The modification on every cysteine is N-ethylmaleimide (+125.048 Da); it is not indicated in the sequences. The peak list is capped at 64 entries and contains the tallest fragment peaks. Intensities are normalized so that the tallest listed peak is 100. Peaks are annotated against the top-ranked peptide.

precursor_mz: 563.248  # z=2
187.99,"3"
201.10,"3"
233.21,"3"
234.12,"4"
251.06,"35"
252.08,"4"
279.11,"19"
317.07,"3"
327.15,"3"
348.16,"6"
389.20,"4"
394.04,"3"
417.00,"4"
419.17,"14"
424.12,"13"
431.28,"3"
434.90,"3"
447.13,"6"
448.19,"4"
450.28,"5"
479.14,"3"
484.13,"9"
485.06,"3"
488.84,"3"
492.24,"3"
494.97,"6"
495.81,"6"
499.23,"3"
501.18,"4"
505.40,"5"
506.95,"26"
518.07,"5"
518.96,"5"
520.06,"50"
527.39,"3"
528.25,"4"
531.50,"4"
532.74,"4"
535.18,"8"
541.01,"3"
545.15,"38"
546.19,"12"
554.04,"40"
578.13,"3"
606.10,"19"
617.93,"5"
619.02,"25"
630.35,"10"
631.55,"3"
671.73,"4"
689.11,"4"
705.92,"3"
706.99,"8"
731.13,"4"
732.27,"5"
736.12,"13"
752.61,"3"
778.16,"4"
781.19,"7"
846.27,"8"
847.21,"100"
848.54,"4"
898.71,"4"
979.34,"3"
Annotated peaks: y2 +SK = 234.12, y3 +N = 348.16, y4 +A = 419.17, y5 +T = 520.06, y6 +V = 619.02, y7 +C = 847.21, y7^2+ = 424.12, b2 +DY = 279.11, b3 +C = 506.95, b4 +V = 606.10, b5 +T = 706.99, b6 +A = 778.16, b8 +NS = 979.34, b3-H2O = 488.84, b5-H2O = 689.11, a2 = 251.06, precursor-H2O^2+ = 554.04
Possible sequences: {"DYCVTANSK": "99%"}
Calculated monoisotopic mass: 1124.4808 Da; Bond coverage: 7 of 8; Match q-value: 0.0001; Protein match: L-lactate dehydrogenase A chain (Ldha, P06151); Protein positions: 82-90; Protein's organism: Mus musculus; Neutral mass: 1124.481 Da

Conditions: The digesting enzyme was trypsin. Tandem mass spectra were obtained on Orbitrap Fusion Lumos by means of CID fragmentation. Fragment m/z values are accurate only to about 0.5.